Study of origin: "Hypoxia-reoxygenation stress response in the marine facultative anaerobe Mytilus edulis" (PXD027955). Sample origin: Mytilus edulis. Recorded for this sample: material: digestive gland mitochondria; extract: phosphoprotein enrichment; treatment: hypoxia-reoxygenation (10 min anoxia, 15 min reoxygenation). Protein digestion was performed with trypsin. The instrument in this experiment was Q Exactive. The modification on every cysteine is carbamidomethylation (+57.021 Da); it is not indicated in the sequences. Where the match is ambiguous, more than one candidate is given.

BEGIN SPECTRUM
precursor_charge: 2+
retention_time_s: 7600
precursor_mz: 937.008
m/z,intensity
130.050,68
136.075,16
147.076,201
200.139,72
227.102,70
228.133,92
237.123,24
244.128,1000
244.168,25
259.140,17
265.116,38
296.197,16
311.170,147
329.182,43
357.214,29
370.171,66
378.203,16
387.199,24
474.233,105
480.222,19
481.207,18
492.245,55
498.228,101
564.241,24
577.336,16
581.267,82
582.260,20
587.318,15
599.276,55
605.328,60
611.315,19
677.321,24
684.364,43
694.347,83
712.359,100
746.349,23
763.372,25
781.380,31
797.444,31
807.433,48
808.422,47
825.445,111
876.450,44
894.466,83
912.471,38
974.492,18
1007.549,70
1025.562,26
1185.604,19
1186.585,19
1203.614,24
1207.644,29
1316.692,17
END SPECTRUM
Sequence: NITYLPSGQQTLLSLPQ (high)
PTMs: none
Theoretical neutral mass: 1871.9993 Da
Intensity explained: 68%
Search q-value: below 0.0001
From protein: Prohibitin (MEDL_50108, A0A8S3U687)
Protein positions: 239-255
Residues the ladder does not order: N1-I2, P6-Q9, Q10-L12, L13-S14
Explained peaks: 147.076: y1, 244.128: y2, 357.214: y3, 228.133: b2, 329.182: b3, 492.245: b4, 605.328: b5, 974.492: b9, 1316.692: b12, 130.050: y1-17, 227.102: y2-17, 311.170: b3-18, 474.233: b4-18, 587.318: b5-18, 684.364: b6-18, 200.139: a2, 577.336: a5, 237.123: TY-28 internal, 265.116: TY internal, 370.171: PSGQ internal, 378.203: ITY internal, 498.228: PSGQQ internal, 599.276: PSGQQT internal, 136.075: imm Y